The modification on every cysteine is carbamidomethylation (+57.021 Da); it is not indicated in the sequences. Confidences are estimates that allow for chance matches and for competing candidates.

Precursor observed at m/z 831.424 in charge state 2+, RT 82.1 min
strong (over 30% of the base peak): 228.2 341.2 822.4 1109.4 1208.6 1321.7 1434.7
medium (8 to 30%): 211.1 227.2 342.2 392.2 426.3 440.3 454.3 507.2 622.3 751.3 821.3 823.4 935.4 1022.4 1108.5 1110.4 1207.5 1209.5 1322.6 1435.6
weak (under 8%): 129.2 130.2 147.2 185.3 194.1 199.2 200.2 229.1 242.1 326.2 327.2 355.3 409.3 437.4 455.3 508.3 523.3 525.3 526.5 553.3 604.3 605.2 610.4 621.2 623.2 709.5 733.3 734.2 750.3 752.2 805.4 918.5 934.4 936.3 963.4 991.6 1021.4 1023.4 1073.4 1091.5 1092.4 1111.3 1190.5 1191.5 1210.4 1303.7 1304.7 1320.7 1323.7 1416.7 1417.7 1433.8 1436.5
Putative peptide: VQLIVSSIAEN(+0.98)DNMK [0.95]
Molecular formula: C70H120N18O26S; Bond coverage: 12 of 14; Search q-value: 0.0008; Observed mass: 1660.833 Da; Residues the ladder does not order: V1-Q2, N13-M14
Fragment ions:
y1 147.2
y3 392.2
y4 507.2
y5 622.3
y6 751.3
y7 822.4
y8 935.4
y9 1022.4
y10 1109.4
y11 1208.6
y12 1321.7
y13 1434.7
b2 228.2
b3 341.2
b4 454.3
b5 553.3
y5-H2O 604.3
y6-H2O 733.3
y7-NH3 805.4
y10-H2O 1091.5
y11-H2O 1190.5
y12-H2O 1303.7
y13-H2O 1416.7
y13-NH3 1417.7
b2-NH3 211.1
b4-NH3 437.4
b7-H2O 709.5
a4 426.3
a5 525.3
b4 13C 455.3
y4 13C 508.3
y5 13C 623.2
y6 13C 752.2
y7 13C 823.4
y8 13C 936.3
y9 13C 1023.4
y10 13C 1110.4
y11 13C 1209.5
y12-H2O 13C 1304.7
y12 13C 1322.6
y13 13C 1435.6

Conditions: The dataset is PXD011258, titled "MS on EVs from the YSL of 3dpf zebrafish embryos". Species: Danio rerio. Recorded for this sample: material: extracellular vesicles. Enzyme: trypsin. Fragment spectra were generated by HCD and measured on LTQ Orbitrap. Low-resolution MS/MS; allow 0.5 m/z on fragment masses.